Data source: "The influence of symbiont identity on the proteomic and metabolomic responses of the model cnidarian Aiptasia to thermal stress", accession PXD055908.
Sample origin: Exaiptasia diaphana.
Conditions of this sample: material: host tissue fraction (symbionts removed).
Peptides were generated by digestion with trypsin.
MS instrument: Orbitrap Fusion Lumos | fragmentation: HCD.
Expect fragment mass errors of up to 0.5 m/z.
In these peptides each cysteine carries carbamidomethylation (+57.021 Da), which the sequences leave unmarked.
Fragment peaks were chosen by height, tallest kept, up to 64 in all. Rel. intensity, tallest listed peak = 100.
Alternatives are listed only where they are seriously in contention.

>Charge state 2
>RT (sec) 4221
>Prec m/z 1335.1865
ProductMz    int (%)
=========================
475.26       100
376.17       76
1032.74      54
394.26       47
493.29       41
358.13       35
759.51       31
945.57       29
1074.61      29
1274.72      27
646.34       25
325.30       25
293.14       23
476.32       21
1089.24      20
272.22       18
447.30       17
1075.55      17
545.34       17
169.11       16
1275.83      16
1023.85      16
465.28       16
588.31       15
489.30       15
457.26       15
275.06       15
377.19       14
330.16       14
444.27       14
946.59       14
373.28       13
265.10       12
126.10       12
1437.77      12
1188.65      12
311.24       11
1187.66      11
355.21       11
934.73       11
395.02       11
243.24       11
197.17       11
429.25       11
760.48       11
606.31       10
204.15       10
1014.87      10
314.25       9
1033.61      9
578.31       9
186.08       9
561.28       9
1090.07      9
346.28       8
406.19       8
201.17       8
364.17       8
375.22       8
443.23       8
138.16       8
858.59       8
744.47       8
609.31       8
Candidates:
- EYTVIPVQGSGTYSIESVLTTATPR	0.99
Mass error: -0.4 ppm; Protein: Alanine--glyoxylate aminotransferase (A0A913XT10); Stretches of unproven order: E1-Y2, P6-V7, Q8-T12, I15-E16, P24-R25
Marked peaks: 265.10: a2, 272.22: y2, 275.06: b2-H2O, 293.14: b2, 355.21: y3-H2O, 373.28: y3, 376.17: b3-H2O, 377.19: b3-H2O M+1, 394.26: b3, 444.27: y4, 465.28: a4, 475.26: b4-H2O, 476.32: b4-H2O M+1, 493.29: b4, 545.34: y5, 578.31: a5, 588.31: b5-H2O, 606.31: b5, 646.34: y6, 759.51: y7, 760.48: y7 M+1, 858.59: y8, 934.73: y18++, 945.57: y9, 946.59: y9 M+1, 1032.74: y20++, 1074.61: b10 or y10, 1089.24: y21++, 1187.66: y11, 1274.72: y12, 1275.83: y12 M+1, 1437.77: y13